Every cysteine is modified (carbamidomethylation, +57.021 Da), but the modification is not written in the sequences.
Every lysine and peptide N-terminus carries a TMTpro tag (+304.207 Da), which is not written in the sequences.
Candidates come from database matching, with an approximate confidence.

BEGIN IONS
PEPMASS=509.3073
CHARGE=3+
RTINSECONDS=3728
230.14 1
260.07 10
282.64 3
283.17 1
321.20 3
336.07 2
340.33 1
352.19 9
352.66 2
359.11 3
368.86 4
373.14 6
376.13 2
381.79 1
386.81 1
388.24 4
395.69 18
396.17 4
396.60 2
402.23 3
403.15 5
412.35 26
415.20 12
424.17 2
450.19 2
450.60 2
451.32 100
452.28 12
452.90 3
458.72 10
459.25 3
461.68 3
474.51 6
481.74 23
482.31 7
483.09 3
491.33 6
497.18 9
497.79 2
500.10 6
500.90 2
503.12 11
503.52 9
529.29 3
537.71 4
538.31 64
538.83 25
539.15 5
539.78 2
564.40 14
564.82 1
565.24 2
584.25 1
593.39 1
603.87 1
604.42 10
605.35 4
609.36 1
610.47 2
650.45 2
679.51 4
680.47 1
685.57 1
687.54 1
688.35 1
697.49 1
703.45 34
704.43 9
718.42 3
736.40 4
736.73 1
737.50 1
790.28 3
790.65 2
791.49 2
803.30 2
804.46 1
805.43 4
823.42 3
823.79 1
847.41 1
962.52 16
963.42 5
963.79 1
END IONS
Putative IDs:
#1 AEVVSGDLK	0.99
Modified residues: only the fixed ones; Calculated monoisotopic mass: 1524.9009 Da; Mass error: -0.5 ppm; Explained intensity: 66%; Bonds covered: 6 of 8; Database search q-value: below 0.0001; Source protein: 3-dehydroquinate synthase (aroB, A0A291Q465); Organism: Streptomyces formicae
Fragment assignments:
352.19	b(4)^2
368.86	y(4)^2
395.69	b(5)^2
412.35	y(5)^2
415.20	b(6)-H2O^2
451.32	y(1)
452.28	y(1) iso1
481.74	b(7)^2
503.52	precursor-H2O^3
538.31	b(8)^2
564.40	y(2)
604.42	b(3)
605.35	b(3) iso1
679.51	y(3)
680.47	y(3) iso1
703.45	b(4)
704.43	b(4) iso1
718.42	y(4)-H2O
736.40	y(4)
805.43	y(5)-H2O
823.42	y(5)
962.52	b(7)
963.42	b(7) iso1

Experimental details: Sample species: Streptomyces formicae. Sample details: material: whole-cell biomass; medium: SFM agar; time: 5 days growth. The digestion used trypsin. Mass spectrometer: Orbitrap Eclipse. Fragmentation method: CID. Fragment m/z values are accurate only to about 0.5.